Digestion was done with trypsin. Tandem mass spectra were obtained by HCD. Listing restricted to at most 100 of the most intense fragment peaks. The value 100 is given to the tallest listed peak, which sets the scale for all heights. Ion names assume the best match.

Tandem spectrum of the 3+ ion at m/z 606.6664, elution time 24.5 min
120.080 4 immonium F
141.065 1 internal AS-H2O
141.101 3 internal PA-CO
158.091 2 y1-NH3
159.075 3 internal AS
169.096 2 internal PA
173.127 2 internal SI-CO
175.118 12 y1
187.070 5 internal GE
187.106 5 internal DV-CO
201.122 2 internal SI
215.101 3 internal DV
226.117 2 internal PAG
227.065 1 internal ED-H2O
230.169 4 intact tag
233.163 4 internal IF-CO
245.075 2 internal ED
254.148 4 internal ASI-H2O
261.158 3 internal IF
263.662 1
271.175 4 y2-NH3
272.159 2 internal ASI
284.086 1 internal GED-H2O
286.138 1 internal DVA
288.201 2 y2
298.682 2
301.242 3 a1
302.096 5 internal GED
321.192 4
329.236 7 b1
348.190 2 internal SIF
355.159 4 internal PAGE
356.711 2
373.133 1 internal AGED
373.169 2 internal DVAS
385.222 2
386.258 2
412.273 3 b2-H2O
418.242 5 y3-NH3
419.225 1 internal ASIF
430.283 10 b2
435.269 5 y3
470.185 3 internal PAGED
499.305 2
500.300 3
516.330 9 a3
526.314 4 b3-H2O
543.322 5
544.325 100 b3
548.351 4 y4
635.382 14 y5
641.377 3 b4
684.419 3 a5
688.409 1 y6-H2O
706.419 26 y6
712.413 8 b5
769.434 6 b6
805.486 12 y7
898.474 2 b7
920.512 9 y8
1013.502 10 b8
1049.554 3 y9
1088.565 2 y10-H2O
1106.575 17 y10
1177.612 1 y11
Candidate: [TMT6plex]-VTNPAGEDVASIFLR
Match confidence: near certain
Monoisotopic mass: 1816.9886 Da
Precursor mass error: -6.2 ppm
Bonds covered: 14 of 14
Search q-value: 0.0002
Precursor neutral mass: 1816.977 Da
Residues whose order the peaks leave open: none